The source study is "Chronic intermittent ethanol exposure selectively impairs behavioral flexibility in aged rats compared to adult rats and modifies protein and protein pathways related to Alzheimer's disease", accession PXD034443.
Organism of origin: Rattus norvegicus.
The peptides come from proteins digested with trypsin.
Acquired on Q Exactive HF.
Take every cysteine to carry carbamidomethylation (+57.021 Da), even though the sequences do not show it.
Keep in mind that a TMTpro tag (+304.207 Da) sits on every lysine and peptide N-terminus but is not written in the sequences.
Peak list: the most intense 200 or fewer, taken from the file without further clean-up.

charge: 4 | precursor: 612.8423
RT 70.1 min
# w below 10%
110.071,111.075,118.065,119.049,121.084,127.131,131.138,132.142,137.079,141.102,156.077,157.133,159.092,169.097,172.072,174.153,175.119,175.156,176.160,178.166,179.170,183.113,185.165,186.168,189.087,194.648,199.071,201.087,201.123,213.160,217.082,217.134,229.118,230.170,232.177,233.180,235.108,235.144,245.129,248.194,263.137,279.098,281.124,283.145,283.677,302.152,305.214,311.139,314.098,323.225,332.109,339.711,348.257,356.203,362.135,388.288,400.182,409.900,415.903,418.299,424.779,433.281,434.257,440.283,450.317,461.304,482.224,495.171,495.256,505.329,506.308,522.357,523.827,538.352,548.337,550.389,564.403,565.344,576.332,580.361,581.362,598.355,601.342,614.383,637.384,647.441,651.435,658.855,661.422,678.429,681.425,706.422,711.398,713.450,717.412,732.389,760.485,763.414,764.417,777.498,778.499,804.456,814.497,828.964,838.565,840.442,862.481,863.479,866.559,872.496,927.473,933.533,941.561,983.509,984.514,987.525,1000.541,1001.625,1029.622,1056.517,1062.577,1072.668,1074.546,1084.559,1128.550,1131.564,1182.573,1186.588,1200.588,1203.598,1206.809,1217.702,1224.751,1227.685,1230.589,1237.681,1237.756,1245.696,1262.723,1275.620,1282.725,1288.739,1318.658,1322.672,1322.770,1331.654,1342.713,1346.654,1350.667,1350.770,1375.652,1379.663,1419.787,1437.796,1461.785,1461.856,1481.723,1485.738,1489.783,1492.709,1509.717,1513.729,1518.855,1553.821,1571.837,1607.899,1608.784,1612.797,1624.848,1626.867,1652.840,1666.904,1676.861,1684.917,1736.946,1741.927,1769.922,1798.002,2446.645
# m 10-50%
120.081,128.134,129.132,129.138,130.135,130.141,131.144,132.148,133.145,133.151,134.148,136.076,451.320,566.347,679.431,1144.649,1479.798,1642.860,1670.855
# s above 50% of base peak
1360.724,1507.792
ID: EKYDTDFYVLDK (99%)
PTMs: only the fixed ones
Calculated monoisotopic mass: 2447.3406 Da
Precursor mass error: -0.2 ppm
Intensity explained: 85%
Organism: Rattus norvegicus
Fragment ions: imm F (120.08), imm F iso1 (121.08), reporter ion (127.13), reporter ion (128.13), reporter ion (129.13), reporter ion (129.14), reporter ion (130.14), reporter ion (130.14), reporter ion (131.14), reporter ion (131.14), reporter ion (132.14), reporter ion (132.15), reporter ion (133.15), reporter ion (133.15), reporter ion (134.15), imm Y (136.08), imm Y iso1 (137.08), VL-CO internal (185.17), VL-CO internal iso1 (186.17), DT-CO internal (189.09), DT-H2O internal (199.07), LD-CO internal (201.12), VL internal (213.16), DT internal (217.08), LD internal (229.12), YV-CO internal (235.14), YV internal (263.14), YD internal (279.10), FY-CO internal (283.15), y2^2+ (283.68), intact tag (305.21), FY internal (311.14), DTD-H2O internal (314.10), DTD internal (332.11), b2-H2O^2+ (424.78), b1 (434.26), y1 (451.32), YDTD internal (495.17), b3-H2O^2+ (506.31), y2-H2O (548.34), y2 (566.35), y3-H2O (661.42), y3 (679.43), KYD internal (711.40), y4-H2O (760.49), y4 (778.50), a2 (838.57), b2 (866.56), y5 (941.56), a3 (1001.63), b3 (1029.62), b4 (1144.65), a5 (1217.70), b5-H2O (1227.69), b5 (1245.70), b6-H2O (1342.71), b6 (1360.72), a7 (1479.80), b7-H2O (1489.78), b7 (1507.79), a8 (1642.86), b8-H2O (1652.84), b8 (1670.86), a9 (1741.93), b9 (1769.92)